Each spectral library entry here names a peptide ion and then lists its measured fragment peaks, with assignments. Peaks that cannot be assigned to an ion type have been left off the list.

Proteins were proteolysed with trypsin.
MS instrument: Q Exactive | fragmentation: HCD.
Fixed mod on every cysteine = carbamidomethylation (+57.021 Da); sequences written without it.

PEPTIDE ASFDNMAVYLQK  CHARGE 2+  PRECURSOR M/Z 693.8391
120.081  100.0 F immonium
129.103  15.7 y1-H2O+
130.087  12.4 y1-NH3+
131.082  13.3 a2+
136.076  29.8 Y immonium
141.066  8.6 b2-H2O+
147.113  23.2 y1+
159.077  19.1 b2+
207.113  16.3 SF-CO internal
235.108  12.7 SF internal
257.161  10.9 y2-H2O+
258.145  20.4 y2-NH3+
263.103  12.5 FD internal
275.172  21.6 y2+
288.136  8.8 b3-H2O+
334.178  10.5 AVY internal
377.148  9.8 FDN internal
388.256  20.3 y3+
518.188  9.0 b5-NH3+
551.321  43.9 y4+
650.390  22.7 y5+
721.425  50.1 y6+
852.467  19.6 y7+
966.510  21.4 y8+
1081.539  29.0 y9+
Probability correct: 0.99

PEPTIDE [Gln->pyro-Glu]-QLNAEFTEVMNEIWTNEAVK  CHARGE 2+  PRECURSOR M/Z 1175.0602
120.081  21.8 F immonium
130.086  15.1 y1-NH3+
147.113  30.2 y1+
201.087  22.2 AE internal
315.129  18.5 NAE internal
339.167  81.4 b3+
382.211  17.7 a4+
410.204  100.0 b4+
522.222  24.5 b5-NH3+
539.246  98.8 b5+
560.307  24.8 y5+
661.354  46.0 y6+
686.315  34.1 b6+
769.350  27.1 b7-H2O+
787.363  20.0 b7+
847.434  60.3 y7+
898.399  28.6 b8-H2O+
960.509  16.8 y8+
961.520  19.7 y8+ M+1
1089.552  15.3 y9+
1203.604  29.0 y10+
1204.604  34.9 y10+ M+1
1334.647  36.0 y11+
1335.649  53.7 y11+ M+1
1433.726  20.6 y12+
Probability correct: 0.99

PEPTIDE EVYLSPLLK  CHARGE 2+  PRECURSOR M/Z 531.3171
102.056  5.9 a1+
129.102  5.2 y1-H2O+
130.086  4.8 y1-NH3+
136.076  100.0 Y immonium
147.113  9.1 y1+
183.148  4.4 PL-CO internal
201.124  65.7 a2+
211.108  7.4 b2-H2O+
211.144  8.1 PL internal
229.118  13.4 b2+
249.160  14.9 YL-CO internal
260.197  13.5 y2+
277.155  6.4 YL internal
298.177  12.0 LSP internal
324.229  6.1 PLL internal
374.171  8.1 b3-H2O+
411.264  9.7 LSPL internal
470.334  31.8 y4+
539.359  4.9 y5-H2O+
557.367  53.2 y5+
670.451  27.6 y6+
833.514  37.3 y7+
Probability correct: 0.99

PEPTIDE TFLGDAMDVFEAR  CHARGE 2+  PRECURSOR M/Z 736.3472
102.056  13.5 E immonium
120.081  21.7 F immonium
175.119  10.4 y1+
221.129  100.0 a2+
246.156  11.8 y2+
249.124  59.8 b2+
286.141  7.9 LGD internal
357.178  6.1 LGDA internal
522.268  10.0 y4+
621.339  18.7 y5+
867.404  23.2 y7+
938.442  27.5 y8+
1053.469  15.3 y9+
1110.486  60.0 y10+
1223.573  38.6 y11+
Probability correct: 0.99